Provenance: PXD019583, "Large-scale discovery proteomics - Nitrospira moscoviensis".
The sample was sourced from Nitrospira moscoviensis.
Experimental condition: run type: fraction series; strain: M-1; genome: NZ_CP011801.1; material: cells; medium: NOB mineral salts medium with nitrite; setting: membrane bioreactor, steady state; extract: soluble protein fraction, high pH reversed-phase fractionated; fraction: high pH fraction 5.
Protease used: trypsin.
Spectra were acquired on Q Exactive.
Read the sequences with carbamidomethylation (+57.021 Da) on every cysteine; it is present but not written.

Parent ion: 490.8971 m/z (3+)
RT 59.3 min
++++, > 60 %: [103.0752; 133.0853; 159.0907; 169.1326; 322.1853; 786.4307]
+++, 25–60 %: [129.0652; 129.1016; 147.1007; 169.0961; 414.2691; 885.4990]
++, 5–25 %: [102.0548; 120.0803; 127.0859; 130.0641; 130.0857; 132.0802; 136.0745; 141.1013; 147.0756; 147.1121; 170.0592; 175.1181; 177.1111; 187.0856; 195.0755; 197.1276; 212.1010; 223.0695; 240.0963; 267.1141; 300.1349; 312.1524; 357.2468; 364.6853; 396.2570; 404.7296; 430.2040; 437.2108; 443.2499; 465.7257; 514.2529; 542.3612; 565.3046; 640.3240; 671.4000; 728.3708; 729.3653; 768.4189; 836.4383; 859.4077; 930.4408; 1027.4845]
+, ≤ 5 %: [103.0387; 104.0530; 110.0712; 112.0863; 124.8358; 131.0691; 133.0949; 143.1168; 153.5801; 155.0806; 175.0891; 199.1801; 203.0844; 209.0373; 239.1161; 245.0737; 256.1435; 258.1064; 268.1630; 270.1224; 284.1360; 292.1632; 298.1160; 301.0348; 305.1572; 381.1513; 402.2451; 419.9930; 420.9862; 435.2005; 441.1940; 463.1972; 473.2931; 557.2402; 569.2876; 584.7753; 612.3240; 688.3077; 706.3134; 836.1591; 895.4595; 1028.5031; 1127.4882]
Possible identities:
- EQWPAMYKDFR, probability 0.99
Modifications: none
Monoisotopic mass: 1469.6762 Da
Precursor error: -4.5 ppm
Matched intensity: 31%
Bond coverage: 9 of 10
Source protein: Appr-1-p processing enzyme family protein (NITMOv2_0033, A0A0K2G7B8)
Residues: 37-47
Assignments:
immonium W: 159.0907
y2: 322.1853
b2-H2O: 240.0963
y6: 859.4077
y7: 930.4408
y8 2+: 514.2529
y5: 728.3708
y1: 175.1181
y3: 437.2108
a1: 102.0548
immonium Y: 136.0745
y4: 565.3046
y7 2+: 465.7257
immonium F: 120.0803
y6 2+: 430.2040
int PAM: 300.1349
y5 2+: 364.6853
y8: 1027.4845
immonium M: 104.0530
y2-NH3: 305.1572
int PAMYKD: 706.3134
b2: 258.1064
int PAMY: 463.1972
immonium R-NH3: 112.0863